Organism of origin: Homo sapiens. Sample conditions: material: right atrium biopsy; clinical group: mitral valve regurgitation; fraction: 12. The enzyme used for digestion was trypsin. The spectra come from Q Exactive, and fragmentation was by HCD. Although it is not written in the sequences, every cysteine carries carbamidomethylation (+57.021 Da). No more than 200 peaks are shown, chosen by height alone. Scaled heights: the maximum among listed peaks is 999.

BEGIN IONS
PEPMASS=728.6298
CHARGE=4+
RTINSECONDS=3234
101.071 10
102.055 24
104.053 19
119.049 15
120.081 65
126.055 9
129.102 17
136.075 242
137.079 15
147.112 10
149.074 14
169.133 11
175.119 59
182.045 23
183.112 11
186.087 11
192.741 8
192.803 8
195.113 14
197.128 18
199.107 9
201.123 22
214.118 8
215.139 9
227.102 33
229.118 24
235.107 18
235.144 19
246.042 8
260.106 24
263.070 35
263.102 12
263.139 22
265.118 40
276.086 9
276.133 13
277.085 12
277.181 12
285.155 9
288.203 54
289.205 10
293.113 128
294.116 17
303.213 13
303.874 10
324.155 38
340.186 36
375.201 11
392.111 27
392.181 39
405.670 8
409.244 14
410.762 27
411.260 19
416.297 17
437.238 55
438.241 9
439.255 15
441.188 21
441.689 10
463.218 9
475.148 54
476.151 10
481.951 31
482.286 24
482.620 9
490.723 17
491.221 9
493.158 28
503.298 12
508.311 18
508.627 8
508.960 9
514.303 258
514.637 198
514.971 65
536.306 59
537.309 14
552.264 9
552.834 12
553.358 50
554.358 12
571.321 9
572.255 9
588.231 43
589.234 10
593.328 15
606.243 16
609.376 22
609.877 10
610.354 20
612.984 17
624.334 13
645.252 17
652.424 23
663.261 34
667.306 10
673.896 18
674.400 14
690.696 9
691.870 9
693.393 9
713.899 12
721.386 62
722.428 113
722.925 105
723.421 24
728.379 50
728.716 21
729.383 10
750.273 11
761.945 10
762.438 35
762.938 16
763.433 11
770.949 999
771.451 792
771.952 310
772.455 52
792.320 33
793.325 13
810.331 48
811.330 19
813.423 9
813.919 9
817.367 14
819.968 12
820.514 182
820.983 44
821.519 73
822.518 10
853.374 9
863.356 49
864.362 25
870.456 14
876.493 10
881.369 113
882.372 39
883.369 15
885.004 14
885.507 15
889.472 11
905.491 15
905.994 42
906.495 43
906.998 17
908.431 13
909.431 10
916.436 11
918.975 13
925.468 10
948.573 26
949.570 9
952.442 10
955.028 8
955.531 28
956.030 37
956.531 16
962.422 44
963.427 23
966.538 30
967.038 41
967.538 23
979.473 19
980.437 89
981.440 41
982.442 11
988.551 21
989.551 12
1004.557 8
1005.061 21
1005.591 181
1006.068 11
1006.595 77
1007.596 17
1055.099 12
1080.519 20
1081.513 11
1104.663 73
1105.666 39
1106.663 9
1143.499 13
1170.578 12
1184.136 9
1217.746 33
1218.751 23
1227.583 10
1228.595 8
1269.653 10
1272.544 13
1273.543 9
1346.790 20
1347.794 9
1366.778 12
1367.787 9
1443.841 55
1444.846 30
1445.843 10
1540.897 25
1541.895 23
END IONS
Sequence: DM[+15.9949]ETIGFAVYEVPPELVGQPAVHLKR
Probability correct: 99%
Monoisotopic mass: 2910.4950 Da
Precursor error: -1.7 ppm
Explained intensity: 84%
Backbone bonds with an ion: 23 of 25
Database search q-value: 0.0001
Species: Homo sapiens
Measured neutral mass: 2910.490 Da
Order not shown by the fragments: D1-M2, P20-A21
Explained peaks:
175.119,y1+
303.213,y2+
416.297,y3+
553.358,y4+
277.181,y4++
652.424,y5+
820.514,y7+
410.762,y7++
948.573,y8+
1005.591,y9+
503.298,y9++
1104.663,y10+
552.834,y10++
1217.746,y11+
609.376,y11++
1346.790,y12+
673.896,y12++
1443.841,y13+
722.428,y13++
481.951,y13+++
1540.897,y14+
770.949,y14++
514.303,y14+++
885.004,y16++
966.538,y17++
263.070,b2+
392.111,b3+
493.158,b4+
606.243,b5+
663.261,b6+
810.331,b7+
881.369,b8+
980.437,b9+
1143.499,b10+
1272.544,b11+
761.945,y14-H2O++
762.438,y14-NH3++
876.493,y16-NH3++
475.148,b4-H2O+
588.231,b5-H2O+
645.252,b6-H2O+
792.320,b7-H2O+
817.367,b8-CH4SO+
863.356,b8-H2O+
916.436,b9-CH4SO+
962.422,b9-H2O+
853.374,a8+
952.442,a9+
169.133,internal VP-CO
186.087,internal GQ
195.113,internal PP
197.128,internal VP
199.107,internal PE-CO
201.123,internal EV-CO
215.139,internal TI
227.102,internal PE
229.118,internal EV
235.144,internal VY-CO
263.139,internal VY
265.118,internal YE-CO
276.133,internal GFA
277.085,internal M[+15.9949]E
285.155,internal VGQ
293.113,internal YE
324.155,internal PPE
340.186,internal PEL
375.201,internal GFAV
392.181,internal VYE
437.238,internal PPEL
439.255,internal PELV
463.218,internal AVYE
536.306,internal PPELV
593.328,internal PPELVG
624.334,internal PELVGQ
101.071,imm Q
102.055,imm E
104.053,imm M
120.081,imm F
136.075,imm Y
137.079,imm Y M+1
294.116,internal YE M+1
411.260,y7++ M+1
438.241,internal PPEL M+1
476.151,b4-H2O+ M+1
482.286,y13+++ M+1
482.620,y13+++ M+2
514.637,y14+++ M+1
514.971,y14+++ M+2
537.309,internal PPELV M+1
554.358,y4+ M+1
589.234,b5-H2O+ M+1
609.877,y11++ M+1
674.400,y12++ M+1
722.925,y13++ M+1
723.421,y13++ M+2
762.938,y14-NH3++ M+1
763.433,y14-NH3++ M+2
771.451,y14++ M+1
771.952,y14++ M+2
772.455,y14++ M+3
793.325,b7-H2O+ M+1
811.330,b7+ M+1
821.519,y7+ M+1
822.518,y7+ M+2
864.362,b8-H2O+ M+1
882.372,b8+ M+1
883.369,b8+ M+2
885.507,y16++ M+1
949.570,y8+ M+1
963.427,b9-H2O+ M+1
967.038,y17++ M+1
967.538,y17++ M+2
981.440,b9+ M+1
982.442,b9+ M+2
1006.595,y9+ M+1
1007.596,y9+ M+2
1105.666,y10+ M+1
1106.663,y10+ M+2
1218.751,y11+ M+1
1273.543,b11+ M+1
1347.794,y12+ M+1
1444.846,y13+ M+1
1445.843,y13+ M+2
1541.895,y14+ M+1